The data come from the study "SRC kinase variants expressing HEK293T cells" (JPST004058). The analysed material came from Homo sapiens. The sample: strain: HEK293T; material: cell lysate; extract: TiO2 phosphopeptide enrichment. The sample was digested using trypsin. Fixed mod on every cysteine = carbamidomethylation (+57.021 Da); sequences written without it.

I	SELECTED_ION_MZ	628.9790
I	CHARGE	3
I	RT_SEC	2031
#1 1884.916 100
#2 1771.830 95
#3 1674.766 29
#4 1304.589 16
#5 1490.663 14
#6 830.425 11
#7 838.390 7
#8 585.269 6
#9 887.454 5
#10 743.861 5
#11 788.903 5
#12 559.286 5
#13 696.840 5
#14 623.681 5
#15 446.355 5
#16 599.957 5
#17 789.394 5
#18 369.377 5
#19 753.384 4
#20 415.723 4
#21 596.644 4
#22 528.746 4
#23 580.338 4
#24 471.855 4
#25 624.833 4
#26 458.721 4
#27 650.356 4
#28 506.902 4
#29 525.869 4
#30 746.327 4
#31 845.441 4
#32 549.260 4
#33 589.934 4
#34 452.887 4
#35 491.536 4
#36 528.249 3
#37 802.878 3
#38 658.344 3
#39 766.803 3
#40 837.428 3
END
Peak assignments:
ion	m/z
y8	830.425
y12	1304.589
y14 +GE	1490.663
y16 +AL	1674.766
y17 +P	1771.830
b10(2+)	528.249
y14-98(2+)	696.840
y15-98(2+)	753.384
y16-98(2+)	788.903
y17-98(2+)	837.428
precursor	1884.916
b10(2+) iso1	528.746
Peptide candidates:
- LPALGEAHVS[Phospho]PEVATADK - 90%
Chemical formula: C79H130N21O30P
Theoretical neutral mass: 1883.9030 Da
Intensity explained: 71%
Backbone bonds with an ion: 5 of 17
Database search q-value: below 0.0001
Source protein: PHD and RING finger domain-containing protein 1 (PHRF1, Q9P1Y6)
Protein's organism: Homo sapiens
Order not fixed by the main ion series: A3-L4, G5-E6, A7-S10, P11-K18